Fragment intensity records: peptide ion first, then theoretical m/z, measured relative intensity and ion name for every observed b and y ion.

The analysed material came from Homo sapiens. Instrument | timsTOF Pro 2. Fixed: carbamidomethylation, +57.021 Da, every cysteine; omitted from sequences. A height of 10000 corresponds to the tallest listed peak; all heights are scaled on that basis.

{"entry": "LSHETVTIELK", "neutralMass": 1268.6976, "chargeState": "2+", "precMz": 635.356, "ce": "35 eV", "mz_array": [260.20,338.18,389.24,467.22,502.32,568.27,603.37,667.34,702.44,768.39,803.49,881.47,932.53,1010.52,1069.59,1123.60], "intensity_array": [5518,8140,10000,4622,4207,4070,5518,6206,8413,3242,2483,7446,4827,6689,2966,4758], "assignment": ["y2","b3","y3","b4","y4","b5","y5","b6","y6","b7","y7","b8","y8","b9","y9","b10"]}

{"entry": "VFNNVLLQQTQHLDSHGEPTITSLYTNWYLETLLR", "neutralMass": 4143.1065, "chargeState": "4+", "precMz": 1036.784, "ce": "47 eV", "mz_array": [361.19,401.29,475.23,502.33,547.31,574.30,604.33,631.38,687.38,736.38,744.46,768.42,800.47,825.93,836.44,886.96,907.52,928.53,966.49,1031.01,1042.56,1093.60,1130.06,1157.63,1186.60,1207.65,1237.13,1280.64,1308.69,1337.19,1526.26], "intensity_array": [3975,2213,2131,4385,4712,3401,5039,2213,1844,2377,10000,2991,2622,3115,942,4509,9263,3362,1885,2705,3484,2377,3770,2664,3936,1926,3894,4138,1311,3115,3115], "assignment": ["b3","y3","b4","y4","y8++","b5","y9++","y5","b6","y11++","y6","b13++","b7","b14++","y13++","y14++","y7","b8","b17++","b18++","y17++","y8","b20++","b10","b21++","y9","b22++","b23++","y10","b24++","b27++"]}

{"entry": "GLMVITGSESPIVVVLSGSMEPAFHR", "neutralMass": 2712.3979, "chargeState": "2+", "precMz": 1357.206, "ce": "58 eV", "mz_array": [401.22,627.34,888.45,974.45,1118.50,1482.82], "intensity_array": [10000,5098,3943,5962,1058,4905], "assignment": ["b4","y5","b9","y8","y10","b15"]}

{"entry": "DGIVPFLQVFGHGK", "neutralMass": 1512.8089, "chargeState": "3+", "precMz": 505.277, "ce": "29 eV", "mz_array": [286.14,398.21,545.28,565.31,614.85,644.35,772.41,885.49,1032.56,1129.62], "intensity_array": [4377,3242,3567,10000,5786,6001,2703,3188,2864,2271], "assignment": ["b3","y4","y5","y10++","y11++","y6","y7","y8","y9","y10"]}

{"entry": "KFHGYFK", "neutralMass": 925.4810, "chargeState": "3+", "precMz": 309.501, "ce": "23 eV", "mz_array": [276.17,294.18,457.24,470.25,514.27,633.31,651.32], "intensity_array": [5386,4285,4175,4231,3406,10000,3572], "assignment": ["b2","y2","y3","b4","y4","b5","y5"]}

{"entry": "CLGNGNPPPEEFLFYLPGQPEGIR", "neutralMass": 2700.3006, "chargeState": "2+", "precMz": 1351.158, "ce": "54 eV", "mz_array": [571.32,616.25,699.38,853.45,966.54,1276.67], "intensity_array": [7734,4622,10000,3774,4622,7734], "assignment": ["y5","b6","y6","y8","y9","y11"]}

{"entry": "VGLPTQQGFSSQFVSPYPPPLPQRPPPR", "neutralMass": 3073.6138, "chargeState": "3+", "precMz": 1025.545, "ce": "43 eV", "mz_array": [270.18,466.28,596.34,626.37,724.40,799.94,923.01,960.57,987.04,1074.07,1102.55,1176.12,1240.15,1403.23], "intensity_array": [10000,3901,4958,2114,5205,5283,1544,732,6260,4146,3821,3660,2927,7886], "assignment": ["b3","y4","b6","y11++","b7","y14++","y16++","y8","y17++","y19++","b11","y21++","y22++","y25++"]}

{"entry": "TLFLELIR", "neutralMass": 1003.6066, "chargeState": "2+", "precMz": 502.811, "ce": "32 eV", "mz_array": [401.29,530.33,604.33,643.41,790.48,903.57], "intensity_array": [3350,10000,4954,6240,6099,2018], "assignment": ["y3","y4","b5","y5","y6","y7"]}

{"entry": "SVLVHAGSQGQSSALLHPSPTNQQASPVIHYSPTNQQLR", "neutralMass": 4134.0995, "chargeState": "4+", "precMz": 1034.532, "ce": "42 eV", "mz_array": [268.66,536.32,607.36,836.94,856.46,879.47,1064.55,1106.56,1149.09,1232.12], "intensity_array": [947,5791,6841,5474,5791,3474,10000,8633,9790,6528], "assignment": ["b5++","b5","b6","b17++","y7","b9","b11","y9","b23++","y22++"]}

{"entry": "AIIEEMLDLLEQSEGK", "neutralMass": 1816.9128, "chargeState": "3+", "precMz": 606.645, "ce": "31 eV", "mz_array": [298.21,333.18,420.21,427.26,452.24,548.27,556.30,631.82,677.31,687.34,790.39,800.42,903.48,915.45,1018.51,1028.53,1131.59,1262.63,1391.67], "intensity_array": [5034,6665,6172,5889,6665,4255,5249,5249,10000,5815,2766,7803,4185,5747,4043,2057,3831,2340,1348], "assignment": ["b3","y3","y4","b4","y8++","y5","b5","y11++","y6","b6","y7","b7","y8","b8","y9","b9","y10","y11","y12"]}

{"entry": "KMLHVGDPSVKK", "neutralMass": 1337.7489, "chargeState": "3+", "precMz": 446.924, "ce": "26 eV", "mz_array": [187.64,483.77,558.36,673.39,730.41,781.40,829.48], "intensity_array": [928,10000,4331,6909,6084,8042,8662], "assignment": ["y3++","y9++","y5","y6","y7","b7","y8"]}

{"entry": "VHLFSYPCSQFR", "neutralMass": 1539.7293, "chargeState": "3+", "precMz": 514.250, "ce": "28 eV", "mz_array": [350.22,397.68,450.25,497.29,537.28,584.32,697.31,747.38,794.36,844.44,1219.56], "intensity_array": [3694,4399,3486,2200,5479,2407,5352,3320,10000,2324,374], "assignment": ["b3","y6++","y3","b4","y4","b5","y5","b6","y6","b7","b10"]}